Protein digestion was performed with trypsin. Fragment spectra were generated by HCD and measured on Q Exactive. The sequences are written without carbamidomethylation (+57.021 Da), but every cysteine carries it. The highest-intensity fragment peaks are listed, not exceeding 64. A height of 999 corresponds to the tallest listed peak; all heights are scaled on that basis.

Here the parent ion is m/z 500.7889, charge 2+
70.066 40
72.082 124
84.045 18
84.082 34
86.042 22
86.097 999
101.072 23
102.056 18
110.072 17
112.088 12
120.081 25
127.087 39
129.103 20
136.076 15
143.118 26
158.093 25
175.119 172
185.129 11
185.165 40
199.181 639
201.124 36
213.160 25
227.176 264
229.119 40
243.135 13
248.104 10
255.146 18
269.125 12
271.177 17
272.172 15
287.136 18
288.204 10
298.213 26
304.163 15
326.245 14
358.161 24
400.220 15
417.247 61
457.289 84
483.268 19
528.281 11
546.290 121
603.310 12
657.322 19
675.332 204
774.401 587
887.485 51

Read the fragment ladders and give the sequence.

Neutral precursor mass: 999.563 Da, from m/z 500.7889 at charge 2+.

The y series is read from the C-terminus and starts from water plus a proton (19.018):
y1 175.119: +156.101 = R
y2 304.163: +129.044 = E
y3 417.247: +113.084 = L/I
y4 546.290: +129.043 = E
y5 675.332: +129.042 = E
y6 774.401: +99.069 = V
y7 887.485: +113.084 = L/I
Going from the last y ion to the whole peptide (MH+): 113.09 = L/I

Take a proton (1.007) as the start and read the b series from the N-terminus:
b2 227.176: +226.169 = a mass that would fit L/I + L/I
b3 326.245: +99.069 = V

The match is IIVEELER (calculated mass 999.560 Da). The ladders do not distinguish L from I.

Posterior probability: 99%
Fragment matches:
175.12: y1
304.16: y2
417.25: y3
546.29: y4
675.33: y5
774.40: y6
887.49: y7
227.18: b2
326.25: b3
158.09: y1-NH3
287.14: y2-NH3
400.22: y3-NH3
528.28: y4-H2O
657.32: y5-H2O
199.18: a2
185.17: internal-IV-CO
201.12: internal-VE-CO
213.16: internal-IV
229.12: internal-VE
243.14: internal-EL
358.16: internal-VEE
72.08: immonium V
84.05: immonium E-H2O
86.10: immonium L/I
102.06: immonium E
112.09: immonium R-NH3